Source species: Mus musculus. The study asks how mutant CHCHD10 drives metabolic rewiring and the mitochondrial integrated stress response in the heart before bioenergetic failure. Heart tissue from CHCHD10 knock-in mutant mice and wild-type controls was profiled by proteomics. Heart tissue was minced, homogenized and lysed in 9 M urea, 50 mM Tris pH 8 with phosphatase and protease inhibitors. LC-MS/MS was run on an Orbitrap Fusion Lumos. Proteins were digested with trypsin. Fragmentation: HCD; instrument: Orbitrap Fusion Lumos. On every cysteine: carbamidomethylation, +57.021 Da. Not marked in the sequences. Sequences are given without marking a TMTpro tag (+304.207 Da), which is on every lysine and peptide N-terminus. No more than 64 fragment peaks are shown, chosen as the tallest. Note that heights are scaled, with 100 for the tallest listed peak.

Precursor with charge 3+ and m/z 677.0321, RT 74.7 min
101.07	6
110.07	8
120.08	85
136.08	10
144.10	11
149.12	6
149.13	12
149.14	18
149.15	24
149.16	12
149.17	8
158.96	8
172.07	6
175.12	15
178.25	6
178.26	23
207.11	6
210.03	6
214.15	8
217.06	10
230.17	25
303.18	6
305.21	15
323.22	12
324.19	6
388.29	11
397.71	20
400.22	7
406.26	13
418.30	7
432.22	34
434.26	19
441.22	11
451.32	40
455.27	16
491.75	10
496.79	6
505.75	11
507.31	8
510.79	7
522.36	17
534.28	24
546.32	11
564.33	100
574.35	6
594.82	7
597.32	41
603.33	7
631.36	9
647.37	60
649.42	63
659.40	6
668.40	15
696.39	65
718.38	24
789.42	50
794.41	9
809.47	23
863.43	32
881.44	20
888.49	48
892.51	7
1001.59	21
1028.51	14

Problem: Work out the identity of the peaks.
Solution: 175.12 y1 +R | 303.18 y2 +Q | 631.36 y5 +QTV | 718.38 y6 +S | 789.42 y7 +A | 888.49 y8 +V | 1001.59 y9 +L | 534.28 b3 +GGD | 647.37 b4 +L | 794.41 b5 +M(+15.99) | 881.44 b6 +S | 1028.51 b7 +F | 863.43 b6-H2O | 101.07 imm. Q | 120.08 imm. F | 305.21 cleaved tag

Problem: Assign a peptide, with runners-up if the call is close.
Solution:
1) GGDLM(+15.99)SFLVASQTVQR 99%

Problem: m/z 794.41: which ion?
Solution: At m/z 794.41 the ion is b5, which denotes the first 5 residues (GGDLM), charge 1+.

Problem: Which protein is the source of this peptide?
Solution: Mitochondrial potassium channel ATP-binding subunit (Abcb8, Q9CXJ4), residues 390 to 405.

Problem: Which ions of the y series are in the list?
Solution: y1, y2, y5, y6, y7, y8 and y9.